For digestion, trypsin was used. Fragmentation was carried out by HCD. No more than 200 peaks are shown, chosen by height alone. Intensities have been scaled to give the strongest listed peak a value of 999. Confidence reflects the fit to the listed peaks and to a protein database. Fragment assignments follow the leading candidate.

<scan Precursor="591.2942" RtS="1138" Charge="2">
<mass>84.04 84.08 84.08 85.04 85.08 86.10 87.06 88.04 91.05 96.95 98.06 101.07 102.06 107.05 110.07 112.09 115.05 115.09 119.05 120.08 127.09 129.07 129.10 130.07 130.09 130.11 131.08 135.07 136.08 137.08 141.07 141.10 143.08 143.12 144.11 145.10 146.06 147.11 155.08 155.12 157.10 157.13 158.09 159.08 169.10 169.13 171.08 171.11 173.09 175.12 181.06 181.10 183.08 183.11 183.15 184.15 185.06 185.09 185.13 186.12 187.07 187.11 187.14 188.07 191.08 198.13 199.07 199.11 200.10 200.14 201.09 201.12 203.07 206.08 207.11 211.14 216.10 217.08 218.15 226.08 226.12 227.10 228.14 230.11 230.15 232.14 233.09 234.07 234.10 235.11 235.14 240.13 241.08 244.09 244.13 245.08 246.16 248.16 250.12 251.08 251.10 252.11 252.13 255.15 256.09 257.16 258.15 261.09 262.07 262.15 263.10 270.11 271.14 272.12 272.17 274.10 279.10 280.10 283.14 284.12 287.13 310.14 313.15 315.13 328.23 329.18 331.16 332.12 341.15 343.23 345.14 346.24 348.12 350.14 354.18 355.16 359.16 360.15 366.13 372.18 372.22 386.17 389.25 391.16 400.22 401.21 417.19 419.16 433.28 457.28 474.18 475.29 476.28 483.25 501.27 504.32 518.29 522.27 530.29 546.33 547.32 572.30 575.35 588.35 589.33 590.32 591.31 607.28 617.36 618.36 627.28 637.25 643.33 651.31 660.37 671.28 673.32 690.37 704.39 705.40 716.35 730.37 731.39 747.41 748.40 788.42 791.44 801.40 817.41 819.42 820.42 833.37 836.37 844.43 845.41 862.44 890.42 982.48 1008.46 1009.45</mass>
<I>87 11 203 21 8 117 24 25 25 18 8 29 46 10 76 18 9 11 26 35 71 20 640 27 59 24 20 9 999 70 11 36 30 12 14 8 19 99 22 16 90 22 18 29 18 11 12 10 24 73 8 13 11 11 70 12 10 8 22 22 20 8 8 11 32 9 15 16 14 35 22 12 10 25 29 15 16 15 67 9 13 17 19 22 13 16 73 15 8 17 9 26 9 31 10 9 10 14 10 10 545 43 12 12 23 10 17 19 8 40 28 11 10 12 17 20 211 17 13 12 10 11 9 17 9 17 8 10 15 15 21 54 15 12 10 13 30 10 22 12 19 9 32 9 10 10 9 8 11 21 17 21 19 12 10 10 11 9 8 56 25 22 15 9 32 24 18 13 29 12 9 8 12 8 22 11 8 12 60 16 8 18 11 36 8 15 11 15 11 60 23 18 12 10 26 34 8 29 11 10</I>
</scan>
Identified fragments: none made
Best hit: no peptide assigned
Observed mass: 1180.574 Da